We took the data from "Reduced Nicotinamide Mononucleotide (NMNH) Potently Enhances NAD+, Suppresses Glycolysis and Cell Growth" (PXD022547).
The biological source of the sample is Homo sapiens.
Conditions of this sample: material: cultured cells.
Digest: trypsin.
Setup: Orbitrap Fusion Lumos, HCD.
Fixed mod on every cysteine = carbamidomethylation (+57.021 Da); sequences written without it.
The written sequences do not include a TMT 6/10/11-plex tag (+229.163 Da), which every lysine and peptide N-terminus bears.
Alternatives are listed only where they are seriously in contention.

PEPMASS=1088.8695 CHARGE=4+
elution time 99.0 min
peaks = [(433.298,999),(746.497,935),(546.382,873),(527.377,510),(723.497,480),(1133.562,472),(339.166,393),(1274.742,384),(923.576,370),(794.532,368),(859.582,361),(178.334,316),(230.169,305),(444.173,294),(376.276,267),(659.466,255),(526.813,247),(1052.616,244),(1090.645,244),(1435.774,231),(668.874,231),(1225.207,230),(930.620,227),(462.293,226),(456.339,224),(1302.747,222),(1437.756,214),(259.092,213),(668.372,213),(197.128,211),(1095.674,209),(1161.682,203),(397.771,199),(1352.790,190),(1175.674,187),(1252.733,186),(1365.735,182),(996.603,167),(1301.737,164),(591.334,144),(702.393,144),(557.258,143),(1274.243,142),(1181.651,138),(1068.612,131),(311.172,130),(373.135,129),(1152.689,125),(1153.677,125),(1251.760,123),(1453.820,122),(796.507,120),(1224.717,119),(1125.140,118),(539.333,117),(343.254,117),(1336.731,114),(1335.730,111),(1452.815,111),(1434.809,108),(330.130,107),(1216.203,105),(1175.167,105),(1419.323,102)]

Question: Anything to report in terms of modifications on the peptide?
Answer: Yes, it is modified: oxidation on M27.

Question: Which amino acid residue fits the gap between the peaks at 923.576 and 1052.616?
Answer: They sit 129.040 apart, and that matches glutamate (E) (residue mass 129.043).

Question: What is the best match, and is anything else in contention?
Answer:
* LIAPVAEEEATVPNNKITVVGVGQVGM(ox)ACAISILGK (99%)

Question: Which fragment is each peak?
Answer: internal PV at 197.128, whole tag at 230.169, internal EE at 259.092, internal VPN at 311.172, internal AEE at 330.130, b1+ at 343.254, y1+ at 376.276, y2+ at 433.298, b2+ at 456.339, b3+ at 527.377, y3+ at 546.382, y4+ at 659.466, b5+ at 723.497, y5+ at 746.497, b6+ at 794.532, y6+ at 859.582, b7+ at 923.576, y7+ at 930.620, b8+ at 1052.616, y8+ at 1090.645, y9+ at 1161.682, b18++ at 1175.167, b18++ isotope at 1175.674, b9+ at 1181.651, b19-NH3++ at 1216.203, b19++ at 1224.717, b20++ at 1274.243, b20++ isotope at 1274.742, y11-CH4SO+ at 1301.737, b21++ at 1302.747, b11-H2O+ at 1335.730, b11-H2O+ isotope at 1336.731, y11+ at 1365.735, b12-H2O+ at 1434.809, b12+ at 1452.815, b12+ isotope at 1453.820

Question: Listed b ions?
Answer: b1, b2, b3, b5, b6, b7, b8, b9, b12, b18, b19, b20 and b21.

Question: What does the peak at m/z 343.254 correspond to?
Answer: You are looking at b1+ at m/z 343.254, which corresponds to the first residue (L), charge 1+.

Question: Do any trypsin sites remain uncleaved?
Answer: 1 in total, after K16.